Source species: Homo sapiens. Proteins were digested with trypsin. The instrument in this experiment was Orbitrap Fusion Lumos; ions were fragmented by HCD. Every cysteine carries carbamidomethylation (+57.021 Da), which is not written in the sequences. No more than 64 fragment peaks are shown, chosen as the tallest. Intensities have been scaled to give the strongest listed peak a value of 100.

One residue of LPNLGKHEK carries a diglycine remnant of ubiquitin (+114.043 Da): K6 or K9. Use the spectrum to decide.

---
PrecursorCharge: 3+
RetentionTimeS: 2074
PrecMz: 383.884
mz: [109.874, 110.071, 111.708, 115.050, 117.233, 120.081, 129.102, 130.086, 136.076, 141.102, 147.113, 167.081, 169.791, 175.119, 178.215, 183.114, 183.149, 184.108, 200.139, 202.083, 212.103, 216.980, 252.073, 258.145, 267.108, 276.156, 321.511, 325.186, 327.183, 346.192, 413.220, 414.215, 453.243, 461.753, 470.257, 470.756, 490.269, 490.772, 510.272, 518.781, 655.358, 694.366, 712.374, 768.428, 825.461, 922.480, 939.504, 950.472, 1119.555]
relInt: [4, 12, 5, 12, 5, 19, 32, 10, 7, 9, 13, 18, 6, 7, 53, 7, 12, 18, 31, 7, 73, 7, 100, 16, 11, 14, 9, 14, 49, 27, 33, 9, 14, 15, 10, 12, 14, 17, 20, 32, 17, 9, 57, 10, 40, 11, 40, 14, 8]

K6 carries the modification: LPNLGK(+114.04)HEK. On the basis of y1 at 147.113, y2 at 276.156 and y3 at 413.220, the site that fits is K6, not K9.

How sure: high, 99%
Fragment matches: immonium H 110.071; y1-H2O 129.102; y1-NH3 130.086; y1 147.113; a2 183.149; y2-H2O 258.145; y2 276.156; b3 325.186; y8³⁺ 346.192; y3 413.220; y7²⁺ 470.257; y7²⁺ M+1 470.756; y8-NH3²⁺ 510.272; y8²⁺ 518.781; y4 655.358; y5-H2O 694.366; y5 712.374; y6 825.461; y7-NH3 922.480; y7 939.504